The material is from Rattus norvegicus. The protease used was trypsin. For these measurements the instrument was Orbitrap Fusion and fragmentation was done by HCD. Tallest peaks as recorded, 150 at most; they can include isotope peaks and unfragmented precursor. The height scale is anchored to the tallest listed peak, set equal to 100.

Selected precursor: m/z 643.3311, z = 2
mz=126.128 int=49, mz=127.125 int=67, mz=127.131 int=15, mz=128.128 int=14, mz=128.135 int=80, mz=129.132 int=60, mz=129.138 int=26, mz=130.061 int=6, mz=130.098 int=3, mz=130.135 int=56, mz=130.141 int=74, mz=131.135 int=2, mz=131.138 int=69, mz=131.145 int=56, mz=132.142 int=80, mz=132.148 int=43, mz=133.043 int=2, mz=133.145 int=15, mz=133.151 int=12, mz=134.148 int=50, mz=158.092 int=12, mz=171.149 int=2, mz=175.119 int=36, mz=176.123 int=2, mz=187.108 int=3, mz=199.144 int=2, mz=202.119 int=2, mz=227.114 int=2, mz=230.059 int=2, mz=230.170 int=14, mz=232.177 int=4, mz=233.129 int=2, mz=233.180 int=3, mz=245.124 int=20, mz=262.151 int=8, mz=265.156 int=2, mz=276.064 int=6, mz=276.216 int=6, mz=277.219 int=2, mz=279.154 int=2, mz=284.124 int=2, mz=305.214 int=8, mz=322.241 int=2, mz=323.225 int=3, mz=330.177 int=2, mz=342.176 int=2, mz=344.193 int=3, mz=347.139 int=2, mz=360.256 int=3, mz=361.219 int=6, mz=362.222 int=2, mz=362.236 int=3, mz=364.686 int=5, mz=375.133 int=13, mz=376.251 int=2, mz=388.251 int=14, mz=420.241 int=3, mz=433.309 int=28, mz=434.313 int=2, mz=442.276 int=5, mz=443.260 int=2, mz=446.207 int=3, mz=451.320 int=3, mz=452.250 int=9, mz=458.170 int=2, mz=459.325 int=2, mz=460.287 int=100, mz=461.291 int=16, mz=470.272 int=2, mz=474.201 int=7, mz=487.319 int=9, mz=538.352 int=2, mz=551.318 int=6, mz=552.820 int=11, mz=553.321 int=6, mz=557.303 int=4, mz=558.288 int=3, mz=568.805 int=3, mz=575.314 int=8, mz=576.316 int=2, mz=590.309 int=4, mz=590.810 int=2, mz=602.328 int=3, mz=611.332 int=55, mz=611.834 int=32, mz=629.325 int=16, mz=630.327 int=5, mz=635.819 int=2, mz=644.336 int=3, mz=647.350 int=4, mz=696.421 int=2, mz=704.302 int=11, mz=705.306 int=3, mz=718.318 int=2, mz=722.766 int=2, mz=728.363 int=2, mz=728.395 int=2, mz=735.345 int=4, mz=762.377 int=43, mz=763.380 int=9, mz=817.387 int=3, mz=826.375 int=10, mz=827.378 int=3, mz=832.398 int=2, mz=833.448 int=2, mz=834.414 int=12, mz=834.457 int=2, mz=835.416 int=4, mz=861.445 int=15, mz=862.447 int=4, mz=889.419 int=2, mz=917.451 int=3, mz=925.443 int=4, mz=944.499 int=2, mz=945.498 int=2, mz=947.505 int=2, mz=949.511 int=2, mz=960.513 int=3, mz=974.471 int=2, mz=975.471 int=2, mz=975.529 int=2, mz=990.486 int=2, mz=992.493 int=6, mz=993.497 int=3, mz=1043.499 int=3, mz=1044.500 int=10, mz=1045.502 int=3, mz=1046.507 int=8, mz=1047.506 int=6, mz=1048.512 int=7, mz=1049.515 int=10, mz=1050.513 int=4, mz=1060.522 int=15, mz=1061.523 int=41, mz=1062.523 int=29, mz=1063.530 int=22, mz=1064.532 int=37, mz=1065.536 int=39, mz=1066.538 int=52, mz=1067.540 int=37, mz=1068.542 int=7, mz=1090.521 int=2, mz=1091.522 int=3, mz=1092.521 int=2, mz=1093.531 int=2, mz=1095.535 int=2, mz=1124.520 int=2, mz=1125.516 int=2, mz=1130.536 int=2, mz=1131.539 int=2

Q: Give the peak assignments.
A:
m/z 175.12: y1 +R
m/z 262.15: y2 +S
m/z 361.22: y3 +V
m/z 460.29: y4 +V
m/z 575.31: y5 +D
m/z 735.35: y6 +C[Carbamidomethyl]
m/z 834.41: y7 +V
m/z 452.25: b1 +[TMTpro]-M[Oxidation]
m/z 551.32: b2 +V
m/z 826.38: b4 +C[Carbamidomethyl]D
m/z 925.44: b5 +V
m/z 158.09: y1-NH3
m/z 245.12: y2-NH3
m/z 344.19: y3-NH3
m/z 442.28: y4-H2O
m/z 443.26: y4-NH3
m/z 557.30: y5-H2O
m/z 558.29: y5-NH3
m/z 279.15: y5-H2O 2+
m/z 718.32: y6-NH3
m/z 817.39: y7-NH3
m/z 487.32: b2-CH4SO
m/z 647.35: b3-CH4SO
m/z 762.38: b4-CH4SO
m/z 861.45: b5-CH4SO
m/z 960.51: b6-CH4SO
m/z 1093.53: b7-H2O
m/z 611.33: p-CH4SO 2+
m/z 375.13: internal-VC[Carbamidomethyl]D
m/z 474.20: internal-VC[Carbamidomethyl]DV
m/z 133.04: imm. C(cam)
m/z 305.21: tag ion
m/z 126.13: reporter ion
m/z 127.13: reporter ion
m/z 127.13: reporter ion
m/z 128.13: reporter ion
m/z 128.14: reporter ion
m/z 129.13: reporter ion
m/z 129.14: reporter ion
m/z 130.14: reporter ion
m/z 130.14: reporter ion
m/z 131.14: reporter ion
m/z 131.14: reporter ion
m/z 131.15: reporter ion
m/z 132.14: reporter ion
m/z 132.15: reporter ion
m/z 133.15: reporter ion
m/z 133.15: reporter ion
m/z 134.15: reporter ion
m/z 176.12: y1 isotope
m/z 362.22: y3 isotope
m/z 461.29: y4 isotope
m/z 576.32: y5 isotope
m/z 611.83: p-CH4SO 2+ isotope
m/z 763.38: b4-CH4SO isotope
m/z 827.38: b4 isotope
m/z 835.42: y7 isotope
m/z 862.45: b5-CH4SO isotope

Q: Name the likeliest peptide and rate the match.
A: [TMTpro]-M[Oxidation]VC[Carbamidomethyl]DVVSR
ID confidence: 0.99

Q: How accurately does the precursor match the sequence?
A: The m/z should be 643.3318 in theory, so the error is -1.1 ppm.

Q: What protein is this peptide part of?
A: Guanine nucleotide-binding protein G(o) subunit alpha (Gnao1, P59215), residues 106 to 113.

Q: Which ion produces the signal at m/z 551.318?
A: The peak at m/z 551.318 is b2: the first 2 residues (MV), charge 1+.